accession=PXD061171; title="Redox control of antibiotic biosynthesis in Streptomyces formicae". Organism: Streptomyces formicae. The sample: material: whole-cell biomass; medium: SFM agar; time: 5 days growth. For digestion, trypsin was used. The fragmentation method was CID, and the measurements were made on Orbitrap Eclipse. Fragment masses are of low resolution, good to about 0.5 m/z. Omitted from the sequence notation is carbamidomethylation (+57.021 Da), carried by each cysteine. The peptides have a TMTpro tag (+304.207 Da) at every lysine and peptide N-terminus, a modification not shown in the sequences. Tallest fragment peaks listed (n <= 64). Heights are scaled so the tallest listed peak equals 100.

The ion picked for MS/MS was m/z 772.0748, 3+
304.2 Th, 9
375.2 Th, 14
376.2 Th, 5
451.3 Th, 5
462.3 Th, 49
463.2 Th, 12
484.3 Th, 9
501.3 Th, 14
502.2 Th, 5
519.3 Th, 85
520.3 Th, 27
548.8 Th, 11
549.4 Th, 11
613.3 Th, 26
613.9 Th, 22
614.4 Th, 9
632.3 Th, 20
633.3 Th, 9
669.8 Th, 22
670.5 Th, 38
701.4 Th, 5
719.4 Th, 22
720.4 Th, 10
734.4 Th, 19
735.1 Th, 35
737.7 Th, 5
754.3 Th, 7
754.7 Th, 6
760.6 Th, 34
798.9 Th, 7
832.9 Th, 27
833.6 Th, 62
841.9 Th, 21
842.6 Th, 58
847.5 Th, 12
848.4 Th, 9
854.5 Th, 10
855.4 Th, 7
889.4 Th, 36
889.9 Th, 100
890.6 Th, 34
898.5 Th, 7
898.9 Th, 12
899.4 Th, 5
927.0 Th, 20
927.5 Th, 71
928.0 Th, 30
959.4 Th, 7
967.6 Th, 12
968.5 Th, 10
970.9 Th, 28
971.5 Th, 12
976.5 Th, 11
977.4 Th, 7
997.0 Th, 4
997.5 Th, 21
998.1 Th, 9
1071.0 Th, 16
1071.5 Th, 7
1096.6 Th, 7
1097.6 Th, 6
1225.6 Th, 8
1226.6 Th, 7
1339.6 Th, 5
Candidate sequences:
* AITTYIEELEQSLGSAER, probability 99%
Elemental formula: C94[13C]7H165N23[15N]2O36
Error: +0.0 ppm
Share of listed intensity explained: 52%
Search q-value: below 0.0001
Source protein: DNA double-strand break repair Rad50 ATPase (KY5_6483, A0A291QIF9)
Residues: 400-417
Protein's organism: Streptomyces formicae
Matched peaks: 304.2 [y2], 375.2 [y3], 462.3 [y4], 463.2 [y4 iso1], 501.3 [y5-H2O], 519.3 [y5], 520.3 [y5 iso1], 548.8 [b7^2+], 632.3 [y6], 633.3 [y6 iso1], 669.8 [b9^2+], 701.4 [y7-H2O], 719.4 [y7], 720.4 [y7 iso1], 734.4 [b10^2+], 832.9 [b12-H2O^2+], 841.9 [b12^2+], 847.5 [y8], 854.5 [b5], 855.4 [b5 iso1], 889.4 [b13-H2O^2+], 898.9 [b13^2+], 927.5 [b14^2+], 959.4 [y9-NH3], 967.6 [b6], 970.9 [b15^2+], 976.5 [y9], 977.4 [y9 iso1], 997.0 [b16-H2O^2+], 1071.0 [b17^2+], 1071.5 [y10-H2O], 1096.6 [b7], 1097.6 [b7 iso1], 1225.6 [b8], 1226.6 [b8 iso1]